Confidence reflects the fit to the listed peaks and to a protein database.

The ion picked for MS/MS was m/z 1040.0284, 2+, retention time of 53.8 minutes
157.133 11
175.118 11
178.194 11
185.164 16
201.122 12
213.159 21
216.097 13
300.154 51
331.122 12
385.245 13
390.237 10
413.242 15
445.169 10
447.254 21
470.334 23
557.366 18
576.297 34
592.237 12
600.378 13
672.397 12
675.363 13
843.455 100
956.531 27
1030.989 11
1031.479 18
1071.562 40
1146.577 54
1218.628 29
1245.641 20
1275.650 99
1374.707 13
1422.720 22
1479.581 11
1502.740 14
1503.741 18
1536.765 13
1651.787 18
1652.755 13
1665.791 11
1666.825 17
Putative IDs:
1. LVSQDNFGFDLPAVE[Carbamidomethyl]AATK | tentative
Precursor neutral mass: 2078.042 Da
What each peak is: y8 at 843.46, y12 at 1275.65, y10 at 1071.56, y5 at 576.30, y11 at 1218.63, y9 at 956.53, y13 at 1422.72, b2 at 213.16, y15 at 1651.79, b14 at 1503.74, a2 at 185.16, y6 at 675.36, y14 at 1536.77, SQ internal at 216.10, SQD internal at 331.12, SQDN internal at 445.17, y4 at 390.24

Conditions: Organism(s): Homo sapiens. Conditions of this sample: strain: HEK-293T; material: cells; genotype: Flag-CDK4 overexpression; treatment: anti-Flag immunoprecipitation; time: 48 h after transfection; extract: Flag M2-agarose pull-down, SDS-PAGE. Proteolysis was carried out with trypsin. Instrument: Orbitrap Fusion Lumos; fragmentation: HCD.